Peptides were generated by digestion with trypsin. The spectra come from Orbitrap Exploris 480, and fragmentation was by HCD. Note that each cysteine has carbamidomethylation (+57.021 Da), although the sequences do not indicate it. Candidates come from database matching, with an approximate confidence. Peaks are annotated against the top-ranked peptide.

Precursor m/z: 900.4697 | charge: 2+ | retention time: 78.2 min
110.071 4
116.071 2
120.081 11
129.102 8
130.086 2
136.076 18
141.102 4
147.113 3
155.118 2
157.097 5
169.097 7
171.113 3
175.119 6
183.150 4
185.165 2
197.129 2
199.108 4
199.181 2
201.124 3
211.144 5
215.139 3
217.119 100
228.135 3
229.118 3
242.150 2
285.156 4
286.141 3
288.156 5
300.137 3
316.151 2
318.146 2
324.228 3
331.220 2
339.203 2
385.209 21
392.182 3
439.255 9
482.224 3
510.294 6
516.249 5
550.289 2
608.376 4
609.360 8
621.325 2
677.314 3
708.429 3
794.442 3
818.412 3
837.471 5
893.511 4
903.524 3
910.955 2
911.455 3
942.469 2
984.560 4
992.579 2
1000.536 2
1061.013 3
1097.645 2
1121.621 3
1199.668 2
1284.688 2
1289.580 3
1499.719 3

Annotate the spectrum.
| m/z | ion |
|---|---|
| 217.119 | y2 +PT |
| 288.156 | y3 +A |
| 385.209 | y4 +P |
| 516.249 | y5 +M |
| 157.097 | b2 +GV |
| 285.156 | b3 +Q |
| 608.376 | b6 +PLL |
| 794.442 | b8 +DA |
| 893.511 | b9 +V |
| 992.579 | b10 +V |
| 1121.621 | b11 +E |
| 1284.688 | b12 +Y |
| 199.108 | y2-18 |
| 129.102 | a2 |
| 141.102 | int. PA-28 |
| 169.097 | int. PA |
| 171.113 | int. AV |
| 183.150 | int. PL-28 |
| 201.124 | int. LD-28 |
| 211.144 | int. PL |
| 228.135 | int. VQ |
| 229.118 | int. LD |
| 286.141 | int. DAV |
| 300.137 | int. MPA |
| 324.228 | int. PLL |
| 339.203 | int. QPL |
| 392.182 | int. VEY |
| 439.255 | int. PLLD |
| 510.294 | int. PLLDA |
| 609.360 | int. PLLDAV |
| 136.076 | imm(Y) |

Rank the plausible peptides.
  GVQPLLDAVVEYMPAPT (confident, 99%)

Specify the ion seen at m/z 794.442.
The ion b8 accounts for m/z 794.442: the first 8 residues (GVQPLLDA), charge 1+.

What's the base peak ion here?
m/z 217.119 is y2: the last 2 residues (PT), charge 1+.